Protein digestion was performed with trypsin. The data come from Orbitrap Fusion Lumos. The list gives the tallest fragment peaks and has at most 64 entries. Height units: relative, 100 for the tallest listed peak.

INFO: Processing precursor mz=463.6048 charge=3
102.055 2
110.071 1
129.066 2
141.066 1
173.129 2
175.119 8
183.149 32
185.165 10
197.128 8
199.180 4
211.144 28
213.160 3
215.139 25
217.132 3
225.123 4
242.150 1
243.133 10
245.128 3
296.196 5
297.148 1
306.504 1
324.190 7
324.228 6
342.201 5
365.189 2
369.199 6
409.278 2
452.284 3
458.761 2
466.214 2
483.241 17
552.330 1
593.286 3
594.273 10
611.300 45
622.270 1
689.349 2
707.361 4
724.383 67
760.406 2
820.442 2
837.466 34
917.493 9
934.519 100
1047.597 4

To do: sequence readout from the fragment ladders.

The precursor ion at m/z 463.6048 carries charge 3+, so its neutral mass is 1387.793 Da.

y ions in order from the C-terminus, measured from water plus a proton (19.018):
y1 175.119: +156.101 = R
y3 369.199: +194.080 = a gap consistent with G + H
y4 483.241: +114.042 = N
y5 611.300: +128.059 = Q
y6 724.383: +113.083 = L/I
y7 837.466: +113.083 = L/I
y8 934.519: +97.053 = P
y9 1047.597: +113.078 = L/I
Whole peptide (MH+) minus the last y ion: 341.20 = an open gap

The b-ion series, read from the N-terminus, with a start of 1.007 (one proton):
b2 243.133: +242.126 = a gap consistent with E + L/I, or K + N
b3 342.201: +99.068 = V

Sequence with mass gaps: {242.126}VLPLLQN{194.080}R. Read L as L or I.

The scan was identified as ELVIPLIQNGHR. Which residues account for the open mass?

242.126 Da is EL, whose residues add up to 242.127.
194.080 Da is GH, whose residues add up to 194.080.
Calculated mass 1387.794 Da; observed 1387.793 Da.

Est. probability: 99%
Peaks accounted for: y8 934.519; y6 724.383; y5 611.300; y7 837.466; internal IP-CO 183.149; internal IP 211.144; a2 215.139; y4 483.241; y5-NH3 594.273; internal LV-CO 185.165; b2 243.133; y8-NH3 917.493; y1 175.119; b3-H2O 324.190; internal IPL 324.228; y3 369.199; b3 342.201; y9 1047.597; y6-NH3 707.361; b2-H2O 225.123; internal LV 213.160; internal PLIQ 452.284; y7-NH3 820.442; y4-NH3 466.214; a1 102.055; immonium H 110.071; internal IQ 242.150